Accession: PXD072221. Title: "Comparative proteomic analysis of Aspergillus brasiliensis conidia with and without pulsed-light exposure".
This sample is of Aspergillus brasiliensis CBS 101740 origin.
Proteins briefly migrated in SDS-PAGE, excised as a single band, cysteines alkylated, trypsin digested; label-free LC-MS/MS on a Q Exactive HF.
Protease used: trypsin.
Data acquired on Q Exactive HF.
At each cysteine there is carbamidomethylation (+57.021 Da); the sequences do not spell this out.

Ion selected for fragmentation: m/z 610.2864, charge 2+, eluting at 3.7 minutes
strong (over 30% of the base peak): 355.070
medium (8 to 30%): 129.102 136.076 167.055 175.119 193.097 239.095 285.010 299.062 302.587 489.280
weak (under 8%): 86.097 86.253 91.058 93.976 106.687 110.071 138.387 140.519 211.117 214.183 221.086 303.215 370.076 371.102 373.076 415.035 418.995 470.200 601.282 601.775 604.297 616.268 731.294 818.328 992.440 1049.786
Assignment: ARGESDDSLNR
Match confidence: 0.99
Alternative assignments: none in contention
Elemental formula: C46H78N18O21
Theoretical neutral mass: 1218.5589 Da
Precursor mass error: -0.5 ppm
Share of listed intensity explained: 17%
Backbone bonds with an ion: 5 of 10
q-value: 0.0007
Protein's organism: Aspergillus brasiliensis
Precursor neutral mass: 1218.558 Da
Stretches of unproven order: A1-R2, G3-D6, L9-N10
Peaks accounted for: 86.097 [imm(L/I)], 175.119 [y1], 211.117 [b2-NH3], 489.280 [y4], 601.282 [p-H2O++], 601.775 [p-NH3++], 604.297 [y5], 616.268 [b6], 731.294 [b7], 818.328 [b8], 992.440 [y9]